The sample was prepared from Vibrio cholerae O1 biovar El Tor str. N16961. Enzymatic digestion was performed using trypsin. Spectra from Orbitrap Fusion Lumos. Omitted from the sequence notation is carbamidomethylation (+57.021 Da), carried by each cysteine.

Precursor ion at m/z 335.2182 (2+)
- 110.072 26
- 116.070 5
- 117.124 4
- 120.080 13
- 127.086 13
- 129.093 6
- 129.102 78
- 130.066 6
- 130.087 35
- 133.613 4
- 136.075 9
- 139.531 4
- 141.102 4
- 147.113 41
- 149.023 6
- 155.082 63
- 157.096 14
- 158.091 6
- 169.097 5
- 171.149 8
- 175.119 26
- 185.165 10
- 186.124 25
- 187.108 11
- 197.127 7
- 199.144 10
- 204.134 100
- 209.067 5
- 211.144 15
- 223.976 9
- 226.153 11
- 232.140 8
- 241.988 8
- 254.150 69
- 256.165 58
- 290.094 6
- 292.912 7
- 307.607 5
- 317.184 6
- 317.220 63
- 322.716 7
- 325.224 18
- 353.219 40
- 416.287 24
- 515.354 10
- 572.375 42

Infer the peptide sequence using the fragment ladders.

Neutral precursor mass: 668.422 Da, from m/z 335.2182 at charge 2+.

y series, C-terminal end first, starting from the mass of water plus a proton (19.018):
y1 147.113: +128.095 = K
y2 204.134: +57.021 = G
y3 317.220: +113.086 = L/I
y4 416.287: +99.067 = V
y5 515.354: +99.067 = V
y6 572.375: +57.021 = G
MH+ - last y ion: 97.05 = P

b ions, from the N-terminus, starting at a proton (1.007):
b2 155.082: +154.075 = maybe G + P; order not shown
b3 254.150: +99.068 = V
b4 353.219: +99.069 = V
Last b ion to whole peptide (MH+, less water): 298.20 = a gap (residues unknown)

Peptide match PGVVIGK; calc. mass 668.422 Da. Caveat: nothing in these steps tells L from I.

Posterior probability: 99%
Assignments: 127.086 is a2; 129.102 is y1-18; 130.087 is y1-17; 147.113 is y1; 155.082 is b2; 157.096 is internal GV; 171.149 is internal VV-28; 186.124 is y2-18; 187.108 is y2-17; 199.144 is internal VV; 204.134 is y2; 226.153 is a3; 254.150 is b3; 256.165 is internal GVV; 317.220 is y3; 325.224 is a4; 353.219 is b4; 416.287 is y4; 515.354 is y5; 572.375 is y6